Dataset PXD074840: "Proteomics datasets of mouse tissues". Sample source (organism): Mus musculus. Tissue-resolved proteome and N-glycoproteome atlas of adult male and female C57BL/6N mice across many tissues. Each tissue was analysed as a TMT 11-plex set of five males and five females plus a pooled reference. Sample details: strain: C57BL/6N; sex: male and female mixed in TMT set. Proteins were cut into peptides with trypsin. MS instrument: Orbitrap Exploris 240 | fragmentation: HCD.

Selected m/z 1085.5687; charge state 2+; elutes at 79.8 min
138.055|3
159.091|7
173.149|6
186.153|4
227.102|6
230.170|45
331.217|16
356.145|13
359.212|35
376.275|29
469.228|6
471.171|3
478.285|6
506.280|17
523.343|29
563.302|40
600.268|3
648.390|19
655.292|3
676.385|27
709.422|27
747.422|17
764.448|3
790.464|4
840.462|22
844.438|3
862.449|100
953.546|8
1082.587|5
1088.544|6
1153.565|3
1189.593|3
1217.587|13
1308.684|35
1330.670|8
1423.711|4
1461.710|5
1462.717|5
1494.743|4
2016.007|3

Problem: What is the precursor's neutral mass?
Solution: 2169.123 Da = 2 × (m/z − 1.00728).

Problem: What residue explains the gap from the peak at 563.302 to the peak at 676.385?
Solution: A residue mass of 113.084, that of leucine or isoleucine (L/I), matches the observed gap of 113.083.

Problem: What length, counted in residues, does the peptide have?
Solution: The peptide has 14 residues.

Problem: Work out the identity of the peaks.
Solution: 376.275 = y1; 523.343 = y2; 709.422 = y3; 840.462 = y4; 953.546 = y5; 1082.587 = y6; 1308.684 = y8; 1423.711 = y9; 1494.743 = y10; 359.212 = b1; 506.280 = b2; 563.302 = b3; 676.385 = b4; 747.422 = b5; 862.449 = b6; 1088.544 = b8; 1217.587 = b9; 1330.670 = b10; 1461.710 = b11; 844.438 = b6-18; 331.217 = a1; 478.285 = a2; 648.390 = a4; 1189.593 = a9; 227.102 = int PE; 356.145 = int PEE; 469.228 = int PEEI; 471.171 = int DPEE; 600.268 = int PEEIM; 159.091 = Imm-W; 230.170 = whole tag; 1462.717 = b11 13C

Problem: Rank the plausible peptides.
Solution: (+229.16)-EFGIADPEEIMWFK(+229.16)
Reliability: very strong, 99%

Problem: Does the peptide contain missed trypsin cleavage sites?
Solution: Count: 0.

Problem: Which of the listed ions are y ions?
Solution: y1, y2, y3, y4, y5, y6, y8, y9 and y10.

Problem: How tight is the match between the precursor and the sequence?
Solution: Against the calculated m/z of 1085.5684, the error is +0.3 ppm.

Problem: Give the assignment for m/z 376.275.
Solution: mz=376.275; ion=y1; description=the last residue (K), charge 1+